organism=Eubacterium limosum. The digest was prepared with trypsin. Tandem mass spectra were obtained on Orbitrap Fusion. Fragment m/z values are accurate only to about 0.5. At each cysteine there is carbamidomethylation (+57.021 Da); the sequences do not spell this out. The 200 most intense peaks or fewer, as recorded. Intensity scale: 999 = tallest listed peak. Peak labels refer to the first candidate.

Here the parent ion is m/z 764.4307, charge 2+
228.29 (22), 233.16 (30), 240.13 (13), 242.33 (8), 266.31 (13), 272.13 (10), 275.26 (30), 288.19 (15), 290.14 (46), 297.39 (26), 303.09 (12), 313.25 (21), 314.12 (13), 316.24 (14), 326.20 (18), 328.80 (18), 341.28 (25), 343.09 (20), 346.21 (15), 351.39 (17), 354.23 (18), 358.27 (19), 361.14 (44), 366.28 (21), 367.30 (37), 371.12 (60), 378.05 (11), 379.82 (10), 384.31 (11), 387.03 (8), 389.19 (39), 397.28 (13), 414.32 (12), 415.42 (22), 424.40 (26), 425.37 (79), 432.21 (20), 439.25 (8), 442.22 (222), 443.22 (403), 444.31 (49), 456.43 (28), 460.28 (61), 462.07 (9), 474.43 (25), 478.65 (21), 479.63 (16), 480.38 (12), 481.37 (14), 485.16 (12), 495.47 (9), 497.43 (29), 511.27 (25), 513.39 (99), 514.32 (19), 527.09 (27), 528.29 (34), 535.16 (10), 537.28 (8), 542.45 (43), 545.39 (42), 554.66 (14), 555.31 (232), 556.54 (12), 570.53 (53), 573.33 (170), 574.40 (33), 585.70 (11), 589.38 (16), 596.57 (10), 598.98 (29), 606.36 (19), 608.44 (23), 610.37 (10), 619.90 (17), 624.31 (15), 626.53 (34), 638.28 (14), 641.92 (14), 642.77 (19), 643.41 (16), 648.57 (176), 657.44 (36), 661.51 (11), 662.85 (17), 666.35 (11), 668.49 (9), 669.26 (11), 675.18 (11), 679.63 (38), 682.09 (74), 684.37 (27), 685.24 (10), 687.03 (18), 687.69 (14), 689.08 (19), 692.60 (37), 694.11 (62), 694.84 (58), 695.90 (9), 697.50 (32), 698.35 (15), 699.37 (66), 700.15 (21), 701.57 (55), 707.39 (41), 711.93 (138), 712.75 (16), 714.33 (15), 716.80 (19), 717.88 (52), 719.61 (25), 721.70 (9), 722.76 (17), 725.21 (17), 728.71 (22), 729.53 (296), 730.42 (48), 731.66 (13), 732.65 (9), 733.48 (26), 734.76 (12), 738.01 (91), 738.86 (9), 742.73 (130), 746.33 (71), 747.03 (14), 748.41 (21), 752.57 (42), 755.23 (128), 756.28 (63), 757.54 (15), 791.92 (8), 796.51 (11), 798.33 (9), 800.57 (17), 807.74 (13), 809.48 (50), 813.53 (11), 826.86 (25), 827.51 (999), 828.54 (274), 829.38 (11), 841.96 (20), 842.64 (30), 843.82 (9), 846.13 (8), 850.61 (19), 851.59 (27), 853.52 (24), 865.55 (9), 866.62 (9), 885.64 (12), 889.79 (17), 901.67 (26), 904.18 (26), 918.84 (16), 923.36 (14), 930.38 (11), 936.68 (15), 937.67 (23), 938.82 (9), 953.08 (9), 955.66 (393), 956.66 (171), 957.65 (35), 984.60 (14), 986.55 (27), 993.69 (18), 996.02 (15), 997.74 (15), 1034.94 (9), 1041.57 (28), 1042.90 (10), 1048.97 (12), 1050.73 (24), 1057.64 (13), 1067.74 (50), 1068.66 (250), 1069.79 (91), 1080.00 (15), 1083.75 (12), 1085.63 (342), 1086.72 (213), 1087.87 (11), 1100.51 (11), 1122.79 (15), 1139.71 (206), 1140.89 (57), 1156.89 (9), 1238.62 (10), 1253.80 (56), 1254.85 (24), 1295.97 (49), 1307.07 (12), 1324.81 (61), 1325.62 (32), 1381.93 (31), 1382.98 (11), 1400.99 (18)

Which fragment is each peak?
275.26 y3+ +AGK, 443.22 y5+ +PA, 542.45 y6+ +V, 827.51 y9+ +PST, 955.66 y10+ +K, 1068.66 y11+ +I, 1139.71 y12+ +A, 648.57 y14++ +GV, 233.16 b2+ +TM, 290.14 b3+ +G, 389.19 b4+ +V, 460.28 b5+ +A, 573.33 b6+ +I, 701.57 b7+ +K, 986.55 b10+ +PST, 1085.63 b11+ +V, 1253.80 b13+ +PA, 1324.81 b14+ +A, 425.37 y5-H2O+, 809.48 y9-H2O+, 937.67 y10-H2O+, 1050.73 y11-H2O+, 371.12 b4-H2O+, 442.22 b5-H2O+, 555.31 b6-H2O+, 684.37 b7-NH3+, 361.14 a4+, 545.39 a6+, 755.23 precursor-H2O++, 444.31 y5+ isotope, 574.40 b6+ isotope, 685.24 b7-NH3+ isotope, 828.54 y9+ isotope, 938.82 y10-H2O+ isotope, 956.66 y10+ isotope, 1069.79 y11+ isotope, 1086.72 b11+ isotope, 1140.89 y12+ isotope, 1254.85 b13+ isotope, 1325.62 b14+ isotope

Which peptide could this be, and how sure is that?
TMGVAIKPSTVPAAGK
Assignment confidence: very strong
Also possible: n/a

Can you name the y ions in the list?
y3, y5, y6, y9, y10, y11, y12 and y14.

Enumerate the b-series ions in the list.
b2, b3, b4, b5, b6, b7, b10, b11, b13 and b14.

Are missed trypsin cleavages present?
No site was missed.